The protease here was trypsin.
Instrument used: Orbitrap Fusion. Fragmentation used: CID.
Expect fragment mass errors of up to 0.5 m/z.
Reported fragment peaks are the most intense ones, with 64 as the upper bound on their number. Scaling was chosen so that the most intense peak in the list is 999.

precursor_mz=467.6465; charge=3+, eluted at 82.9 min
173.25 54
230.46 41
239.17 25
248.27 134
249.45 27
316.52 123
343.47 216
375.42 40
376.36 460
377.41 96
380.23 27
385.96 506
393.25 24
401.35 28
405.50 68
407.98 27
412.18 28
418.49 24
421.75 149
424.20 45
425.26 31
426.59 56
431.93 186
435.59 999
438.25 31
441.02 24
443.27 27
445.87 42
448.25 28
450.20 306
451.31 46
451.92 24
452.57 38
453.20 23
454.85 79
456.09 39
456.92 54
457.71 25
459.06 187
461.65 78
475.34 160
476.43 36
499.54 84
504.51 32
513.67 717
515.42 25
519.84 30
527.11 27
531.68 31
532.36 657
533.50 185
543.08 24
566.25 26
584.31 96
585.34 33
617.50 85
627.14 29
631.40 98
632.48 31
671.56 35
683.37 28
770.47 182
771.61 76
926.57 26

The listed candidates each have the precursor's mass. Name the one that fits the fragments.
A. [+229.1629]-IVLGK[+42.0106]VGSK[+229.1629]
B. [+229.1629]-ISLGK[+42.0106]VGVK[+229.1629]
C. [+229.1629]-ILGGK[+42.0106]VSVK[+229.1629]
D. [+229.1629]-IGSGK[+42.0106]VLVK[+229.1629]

The answer is [+229.1629]-ISLGK[+42.0106]VGVK[+229.1629], option B. How many b and y ions match? 6 for A, 13 for B, 6 for C and 6 for D.

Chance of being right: 99%
Peaks accounted for:
| m/z | ion |
|---|---|
| 376.36 | y1 |
| 475.34 | y2 |
| 532.36 | y3 |
| 631.40 | y4 |
| 316.52 | y4(2+) |
| 401.35 | y5(2+) |
| 770.47 | b5 |
| 385.96 | b5(2+) |
| 435.59 | b6(2+) |
| 926.57 | b7 |
| 513.67 | b8(2+) |
| 377.41 | y1+i |
| 476.43 | y2+i |
| 533.50 | y3+i |
| 632.48 | y4+i |
| 771.61 | b5+i |